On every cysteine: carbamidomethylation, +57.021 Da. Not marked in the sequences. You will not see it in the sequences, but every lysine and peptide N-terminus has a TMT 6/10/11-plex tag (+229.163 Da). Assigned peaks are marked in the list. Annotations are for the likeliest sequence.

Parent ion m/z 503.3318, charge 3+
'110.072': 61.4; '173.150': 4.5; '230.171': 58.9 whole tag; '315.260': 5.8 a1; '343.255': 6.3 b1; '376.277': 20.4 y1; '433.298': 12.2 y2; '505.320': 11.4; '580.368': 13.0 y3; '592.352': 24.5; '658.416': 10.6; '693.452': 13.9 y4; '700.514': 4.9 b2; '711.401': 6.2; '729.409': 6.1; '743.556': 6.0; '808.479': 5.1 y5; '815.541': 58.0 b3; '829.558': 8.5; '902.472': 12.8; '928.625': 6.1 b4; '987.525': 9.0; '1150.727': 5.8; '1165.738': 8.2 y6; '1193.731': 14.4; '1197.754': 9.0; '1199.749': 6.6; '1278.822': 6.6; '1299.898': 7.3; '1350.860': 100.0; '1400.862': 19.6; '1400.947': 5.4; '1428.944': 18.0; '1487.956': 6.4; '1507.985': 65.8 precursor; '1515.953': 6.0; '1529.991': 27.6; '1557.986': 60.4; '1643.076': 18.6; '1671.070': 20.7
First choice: LKDLFGK
Match confidence: 0.99
Modifications: only the fixed ones; Elemental formula: C63[13C]12H125N12[15N]3O16; Calculated monoisotopic mass: 1506.9742 Da; Precursor mass error: -0.4 ppm; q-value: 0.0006

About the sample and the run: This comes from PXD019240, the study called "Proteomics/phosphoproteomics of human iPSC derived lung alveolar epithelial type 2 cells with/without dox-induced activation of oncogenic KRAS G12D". The biological material was derived from Homo sapiens. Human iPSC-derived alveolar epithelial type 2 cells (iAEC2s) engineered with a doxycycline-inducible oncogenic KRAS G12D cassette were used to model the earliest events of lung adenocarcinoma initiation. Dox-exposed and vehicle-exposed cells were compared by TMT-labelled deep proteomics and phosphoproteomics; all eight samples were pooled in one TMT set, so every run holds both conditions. Sample conditions: strain: iPSC line with NKX2-1 GFP and SFTPC tdTomato reporters; material: iPSC-derived alveolar epithelial type 2 cells; genotype: doxycycline-inducible KRAS G12D in AAVS1; extract: whole proteome; tmt mix: doxycycline vs vehicle. Digestion of the proteins employed trypsin. The instrument in this experiment was Q Exactive HF-X. The peak lists were processed by MaxQuant, which moves fragments of known charge to their 1+ m/z.